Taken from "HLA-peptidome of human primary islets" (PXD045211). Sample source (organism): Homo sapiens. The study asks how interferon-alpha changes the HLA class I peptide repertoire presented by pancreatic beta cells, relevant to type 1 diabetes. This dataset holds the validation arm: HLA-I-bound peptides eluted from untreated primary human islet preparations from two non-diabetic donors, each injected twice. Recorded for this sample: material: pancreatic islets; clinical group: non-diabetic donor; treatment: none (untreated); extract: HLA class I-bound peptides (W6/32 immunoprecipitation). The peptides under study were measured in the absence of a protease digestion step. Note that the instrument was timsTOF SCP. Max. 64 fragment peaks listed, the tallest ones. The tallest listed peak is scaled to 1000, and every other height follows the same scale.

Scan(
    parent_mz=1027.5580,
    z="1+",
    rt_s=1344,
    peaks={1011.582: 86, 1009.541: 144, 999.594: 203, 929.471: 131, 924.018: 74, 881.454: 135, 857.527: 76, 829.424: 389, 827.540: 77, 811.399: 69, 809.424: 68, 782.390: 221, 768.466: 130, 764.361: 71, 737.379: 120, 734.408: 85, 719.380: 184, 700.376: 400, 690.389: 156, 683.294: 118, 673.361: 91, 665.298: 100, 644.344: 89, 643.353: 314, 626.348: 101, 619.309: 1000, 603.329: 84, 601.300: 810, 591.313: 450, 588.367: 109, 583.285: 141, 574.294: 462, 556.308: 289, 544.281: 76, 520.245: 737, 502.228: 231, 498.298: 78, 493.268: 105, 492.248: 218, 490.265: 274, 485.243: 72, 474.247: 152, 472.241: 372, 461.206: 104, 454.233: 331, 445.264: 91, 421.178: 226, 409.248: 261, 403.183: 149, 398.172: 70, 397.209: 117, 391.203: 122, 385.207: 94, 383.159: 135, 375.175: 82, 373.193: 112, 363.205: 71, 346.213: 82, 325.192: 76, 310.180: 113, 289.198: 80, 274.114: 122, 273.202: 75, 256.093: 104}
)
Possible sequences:
1. VVEGSFVYK | 99%
Modified residues: none | Chemical formula: C49H74N10O14 | Theoretical neutral mass: 1026.5386 Da | Error: +11.8 ppm | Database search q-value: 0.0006 | Species: Homo sapiens | Precursor neutral mass: 1026.551 Da
Peak assignments:
b6	619.309
b6-H2O	601.300
a6	591.313
y6	700.376
y7	829.424
b5	472.241
b5-H2O	454.233
y5	643.353
y4	556.308
y3	409.248
int. EGSF	421.178
prec-H2O	1009.541
b8	881.454
int. GSFV	391.203
y2	310.180
y5-NH3	626.348
b4	385.207
y7-H2O	811.399